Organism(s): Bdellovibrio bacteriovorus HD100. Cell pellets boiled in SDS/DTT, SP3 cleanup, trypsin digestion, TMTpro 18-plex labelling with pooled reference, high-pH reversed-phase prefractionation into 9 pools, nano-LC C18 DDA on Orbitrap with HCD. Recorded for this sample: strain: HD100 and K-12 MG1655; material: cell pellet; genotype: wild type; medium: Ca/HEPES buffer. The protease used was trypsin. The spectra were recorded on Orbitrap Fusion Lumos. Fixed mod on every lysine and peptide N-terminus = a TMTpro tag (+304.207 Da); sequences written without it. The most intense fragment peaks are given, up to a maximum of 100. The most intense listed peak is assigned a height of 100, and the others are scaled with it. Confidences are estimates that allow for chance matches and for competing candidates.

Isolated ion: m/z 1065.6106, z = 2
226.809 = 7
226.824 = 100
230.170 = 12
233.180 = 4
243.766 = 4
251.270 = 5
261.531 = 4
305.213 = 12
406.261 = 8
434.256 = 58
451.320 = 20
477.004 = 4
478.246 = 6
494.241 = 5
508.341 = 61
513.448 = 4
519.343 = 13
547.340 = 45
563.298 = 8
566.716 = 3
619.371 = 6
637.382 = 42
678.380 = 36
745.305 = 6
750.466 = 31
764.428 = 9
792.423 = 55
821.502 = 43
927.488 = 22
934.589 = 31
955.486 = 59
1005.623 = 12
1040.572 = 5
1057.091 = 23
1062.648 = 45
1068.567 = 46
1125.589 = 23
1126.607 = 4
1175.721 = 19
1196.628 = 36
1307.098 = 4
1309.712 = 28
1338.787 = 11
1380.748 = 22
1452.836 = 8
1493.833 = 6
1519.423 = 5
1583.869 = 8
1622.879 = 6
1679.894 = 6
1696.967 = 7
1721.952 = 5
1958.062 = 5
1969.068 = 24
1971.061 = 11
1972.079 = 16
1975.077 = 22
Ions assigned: y1 at 451.320 | y2 at 508.341 | y3 at 637.382 | y4 at 750.466 | y5 at 821.502 | y6 at 934.589 | y7 at 1005.623 | y8 at 1062.648 | y9 at 1175.721 | y10 at 1338.787 | y11 at 1452.836 | y12 at 1583.869 | y13 at 1696.967 | b1 at 434.256 | b2 at 547.340 | b3 at 678.380 | b4 at 792.423 | b5 at 955.486 | b6 at 1068.567 | b7 at 1125.589 | b8 at 1196.628 | b9 at 1309.712 | b10 at 1380.748 | b11 at 1493.833 | b12 at 1622.879 | b13 at 1679.894 | y3-H2O at 619.371 | a1 at 406.261 | a2 at 519.343 | a4 at 764.428 | a5 at 927.488 | a6 at 1040.572 | prec-NH3^2 at 1057.091 | tag ion at 305.213
Matches:
- EIMNYIGALALEGK	99%
PTMs: only the fixed ones
Formula: C84[13C]14H162N18[15N]4O27S
Monoisotopic mass: 2129.2052 Da
Bonds covered: 13 of 13
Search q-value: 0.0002
Species: Bdellovibrio bacteriovorus
Residues the ladder does not order: none